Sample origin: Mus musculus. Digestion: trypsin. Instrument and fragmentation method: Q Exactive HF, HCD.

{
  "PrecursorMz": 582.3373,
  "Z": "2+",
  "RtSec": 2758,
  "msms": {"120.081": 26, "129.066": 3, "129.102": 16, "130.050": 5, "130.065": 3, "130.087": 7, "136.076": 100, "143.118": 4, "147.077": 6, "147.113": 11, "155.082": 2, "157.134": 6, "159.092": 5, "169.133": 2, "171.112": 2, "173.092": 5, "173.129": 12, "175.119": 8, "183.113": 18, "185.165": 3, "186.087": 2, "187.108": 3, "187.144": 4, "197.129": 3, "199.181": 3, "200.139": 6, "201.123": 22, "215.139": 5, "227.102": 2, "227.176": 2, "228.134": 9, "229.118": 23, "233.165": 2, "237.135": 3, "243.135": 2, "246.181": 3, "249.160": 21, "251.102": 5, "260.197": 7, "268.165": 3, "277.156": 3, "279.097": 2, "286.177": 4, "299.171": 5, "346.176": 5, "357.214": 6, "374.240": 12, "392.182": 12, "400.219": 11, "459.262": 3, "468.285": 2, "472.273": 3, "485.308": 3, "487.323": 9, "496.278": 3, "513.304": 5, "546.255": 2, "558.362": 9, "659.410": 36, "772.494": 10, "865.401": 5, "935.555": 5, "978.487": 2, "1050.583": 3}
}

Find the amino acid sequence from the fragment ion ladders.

In neutral form, the 2+ precursor at m/z 582.3373 has a mass of 1162.660 Da.

y series, reading in from the C-terminus, initial value water plus a proton (19.018):
y1 147.113: +128.095 = K
y2 260.197: +113.084 = L/I
y3 374.240: +114.043 = N
y4 487.323: +113.083 = L/I
y5 558.362: +71.039 = A
y6 659.410: +101.048 = T
y7 772.494: +113.084 = L/I
y8 935.555: +163.061 = Y
y9 1050.583: +115.028 = D
From the final y ion to the full peptide (MH+): 113.08 = L/I

Here is the b series, read from the N-terminus and starting from a proton (1.007):
b2 229.118: +228.111 = a gap (could be D + L/I, or E + V, or M + P, in either order)
b3 392.182: +163.064 = Y

The peptide in the match is LDYITALNIK, at 1162.660 Da by calculation. Caveat: nothing in these steps tells L from I.

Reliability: 99%
Fragment assignments:
136.076: imm. Y
659.410: y6
229.118: b2
201.123: a2
249.160: internal YI-CO
129.102: y1-H2O
374.240: y3
392.182: b3
400.219: internal TALN
147.113: y1
772.494: y7
228.134: internal LN
558.362: y5
487.323: y4
130.087: y1-NH3
260.197: y2
357.214: y3-NH3
200.139: internal LN-CO
935.555: y8
299.171: internal ALN
215.139: internal IT
251.102: internal DY-CO
173.092: internal TA
187.144: internal IT-CO
286.177: internal ITA
197.129: internal IT-H2O
1050.583: y9
277.156: internal YI
268.165: internal ITA-H2O
279.097: internal DY
155.082: internal TA-H2O
468.285: y8++